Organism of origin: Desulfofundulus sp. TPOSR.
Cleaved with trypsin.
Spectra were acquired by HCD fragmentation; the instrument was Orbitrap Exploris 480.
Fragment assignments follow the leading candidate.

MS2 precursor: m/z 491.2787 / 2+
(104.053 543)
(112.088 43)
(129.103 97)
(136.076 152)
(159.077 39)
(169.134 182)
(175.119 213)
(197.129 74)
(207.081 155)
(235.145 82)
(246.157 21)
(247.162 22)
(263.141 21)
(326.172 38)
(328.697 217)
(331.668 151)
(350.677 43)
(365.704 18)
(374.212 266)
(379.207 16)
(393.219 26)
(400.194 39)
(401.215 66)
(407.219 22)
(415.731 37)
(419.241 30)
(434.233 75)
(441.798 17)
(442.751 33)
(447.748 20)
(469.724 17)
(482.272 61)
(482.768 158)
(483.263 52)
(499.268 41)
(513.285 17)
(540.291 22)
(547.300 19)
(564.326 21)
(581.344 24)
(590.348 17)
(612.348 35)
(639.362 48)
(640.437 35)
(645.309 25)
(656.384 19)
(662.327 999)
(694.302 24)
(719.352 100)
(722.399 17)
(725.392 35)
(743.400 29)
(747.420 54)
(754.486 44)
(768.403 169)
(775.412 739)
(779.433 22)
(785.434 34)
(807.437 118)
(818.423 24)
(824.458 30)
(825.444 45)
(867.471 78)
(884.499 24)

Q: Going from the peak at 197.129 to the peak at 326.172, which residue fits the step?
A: With a residue mass of 129.043, glutamate (E) matches the gap of 129.043.

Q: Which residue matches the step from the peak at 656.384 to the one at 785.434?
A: The difference is 129.050, which corresponds to glutamate (E), residue mass 129.043.

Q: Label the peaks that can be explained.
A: y1+ +R (175.119), y3+ +PE (401.215), y5+ +VR (656.384), y5++ (328.697), y6+ +E (785.434), y6++ (393.219), y7+ +V (884.499), y7++ (442.751), b2+ +PV (197.129), b3+ +E (326.172), b5+ +VR (581.344), b7+ +PE (807.437), y4-NH3+ (540.291), y5-NH3+ (639.362), y6-NH3+ (768.403), y7-NH3+ (867.471), a2+ (169.134), prec-H2O++ (482.272), prec-NH3++ (482.768), immonium R-NH3 (112.088)

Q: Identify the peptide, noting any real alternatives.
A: PVEVRPER
ID confidence: 98%